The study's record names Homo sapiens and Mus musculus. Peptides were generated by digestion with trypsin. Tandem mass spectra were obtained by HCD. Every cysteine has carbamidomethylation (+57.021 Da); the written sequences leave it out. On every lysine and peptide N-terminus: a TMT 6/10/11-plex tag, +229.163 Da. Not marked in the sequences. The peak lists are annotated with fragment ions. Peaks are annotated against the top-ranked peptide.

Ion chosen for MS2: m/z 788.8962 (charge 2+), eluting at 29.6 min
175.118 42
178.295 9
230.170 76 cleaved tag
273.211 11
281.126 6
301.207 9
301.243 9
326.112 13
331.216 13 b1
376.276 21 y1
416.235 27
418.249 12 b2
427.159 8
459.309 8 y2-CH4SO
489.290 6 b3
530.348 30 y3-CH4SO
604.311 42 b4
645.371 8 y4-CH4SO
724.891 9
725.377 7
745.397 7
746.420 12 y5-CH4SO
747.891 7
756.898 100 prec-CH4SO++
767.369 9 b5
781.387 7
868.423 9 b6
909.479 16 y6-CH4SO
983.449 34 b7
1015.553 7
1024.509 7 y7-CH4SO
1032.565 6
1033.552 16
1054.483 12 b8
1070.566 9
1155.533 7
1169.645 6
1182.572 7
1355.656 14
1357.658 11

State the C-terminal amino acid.
K (lysine).

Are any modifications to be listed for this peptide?
Modified: yes (oxidation on M9).

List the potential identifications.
{"TSADYTDAM[Oxidation]K": "99%"}

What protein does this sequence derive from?
NPC intracellular cholesterol transporter 1 (Npc1, O35604, Mus musculus), residues 1046 to 1055.

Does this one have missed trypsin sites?
Zero missed sites.